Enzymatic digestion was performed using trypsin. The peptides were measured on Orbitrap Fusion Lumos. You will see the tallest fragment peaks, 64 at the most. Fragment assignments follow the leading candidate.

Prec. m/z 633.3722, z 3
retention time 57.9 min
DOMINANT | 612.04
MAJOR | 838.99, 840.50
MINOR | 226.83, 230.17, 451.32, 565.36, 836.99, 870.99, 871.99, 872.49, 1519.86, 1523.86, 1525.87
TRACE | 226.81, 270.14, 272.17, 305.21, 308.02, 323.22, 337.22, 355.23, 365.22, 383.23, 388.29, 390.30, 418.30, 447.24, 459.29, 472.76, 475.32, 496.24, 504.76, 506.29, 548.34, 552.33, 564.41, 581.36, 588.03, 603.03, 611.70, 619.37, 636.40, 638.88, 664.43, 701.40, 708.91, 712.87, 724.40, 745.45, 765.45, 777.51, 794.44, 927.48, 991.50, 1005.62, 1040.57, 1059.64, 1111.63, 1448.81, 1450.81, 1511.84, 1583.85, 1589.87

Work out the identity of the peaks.
precursor-CH4SO+++ 612.04
y2+ 565.36
y1+ 451.32
tag ion 305.21
y3+ 664.43
y7++ 581.36
b1+ 418.30
y8++ 638.88
y4+ 777.51
a1+ 390.30
b6-NH3++ 496.24
b6++ 504.76
b10++ 724.40
b2+ 475.32
b5++ 447.24
y2-NH3+ 548.34
y6+ 1005.62

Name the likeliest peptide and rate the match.
[TMTpro]-LGM[Oxidation]DRDIIVNK[TMTpro]
ID confidence: confident

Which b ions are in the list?
b1, b2, b5, b6 and b10.

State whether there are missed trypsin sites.
n = 1; after R5.

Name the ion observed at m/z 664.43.
m/z 664.43 is due to y3+, that is, the last 3 residues (VNK), charge 1+.

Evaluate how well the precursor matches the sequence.
Computed m/z 633.3723, giving -0.2 ppm error.